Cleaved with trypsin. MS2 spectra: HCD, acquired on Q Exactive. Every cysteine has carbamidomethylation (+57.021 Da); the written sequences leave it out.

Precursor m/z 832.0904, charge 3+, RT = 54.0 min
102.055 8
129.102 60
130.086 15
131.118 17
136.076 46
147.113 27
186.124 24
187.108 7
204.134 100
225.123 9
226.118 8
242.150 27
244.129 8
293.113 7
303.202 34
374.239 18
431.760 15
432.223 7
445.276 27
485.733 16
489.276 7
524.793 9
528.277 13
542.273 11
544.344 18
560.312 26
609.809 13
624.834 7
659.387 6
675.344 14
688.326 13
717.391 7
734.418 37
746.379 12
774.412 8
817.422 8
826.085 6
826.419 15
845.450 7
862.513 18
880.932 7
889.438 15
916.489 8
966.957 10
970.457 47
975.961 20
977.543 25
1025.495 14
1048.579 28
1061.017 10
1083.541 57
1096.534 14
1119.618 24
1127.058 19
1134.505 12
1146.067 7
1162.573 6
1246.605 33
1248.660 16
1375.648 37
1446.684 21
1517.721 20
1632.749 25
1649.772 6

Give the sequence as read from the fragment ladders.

Converting the precursor at m/z 832.0904 (3+) to neutral mass gives 2493.249 Da.

y ions, from the C-terminus, starting at water plus a proton (19.018):
y1 147.113: +128.095 = K
y2 204.134: +57.021 = G
y3 303.202: +99.068 = V
y4 374.239: +71.037 = A
y5 445.276: +71.037 = A
y6 544.344: +99.068 = V
y7 734.418: +190.074 = W(+3.99)
y8 862.513: +128.095 = K
y9 977.543: +115.030 = D
y10 1048.579: +71.036 = A
y11 1119.618: +71.039 = A
y12 1248.660: +129.042 = E
Step from the final y ion to the whole peptide (MH+): 1245.60 = an unassigned stretch

Starting from a proton (1.007), the b series reads from the N-terminus:
b2 242.150: +241.143 = a gap that fits L/I + Q (order open)
b 970.457: +728.307 = an unassigned stretch
b 1083.541: +113.084 = L/I
b 1246.605: +163.064 = Y
b 1375.648: +129.043 = E
b 1446.684: +71.036 = A
b 1517.721: +71.037 = A
b 1632.749: +115.028 = D

The steps fix [241.143 Da][728.307 Da]LYEAADKW(kyn)VAAVGK, where a mass stands for residues that they leave open. L is written for L/I.

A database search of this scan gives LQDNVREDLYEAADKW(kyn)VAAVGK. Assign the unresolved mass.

241.143: LQ, 241.143 by calculation
728.307: DNVRED, 728.309 by calculation
Calculated mass 2493.250 Da; observed 2493.249 Da.

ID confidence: highly likely, 90%
Peak annotations:
147.11  y1
204.13  y2
303.20  y3
374.24  y4
445.28  y5
544.34  y6
734.42  y7
862.51  y8
431.76  y8^2
977.54  y9
489.28  y9^2
1048.58  y10
524.79  y10^2
1119.62  y11
560.31  y11^2
1248.66  y12
624.83  y12^2
1127.06  y20^2
242.15  b2
970.46  b8
485.73  b8^2
1083.54  b9
542.27  b9^2
1246.61  b10
1375.65  b11
688.33  b11^2
1446.68  b12
1517.72  b13
1632.75  b14
880.93  b15^2
975.96  b16^2
1025.50  b17^2
1061.02  b18^2
1096.53  b19^2
1146.07  b20^2
129.10  y1-18
130.09  y1-17
186.12  y2-18
187.11  y2-17
717.39  y7-17
225.12  b2-17
966.96  b16-18^2
826.09  precursor-18^3
826.42  precursor-17^3
244.13  internal DK
293.11  internal YE
432.22  internal W(kyn)VAA
102.06  immonium E
136.08  immonium Y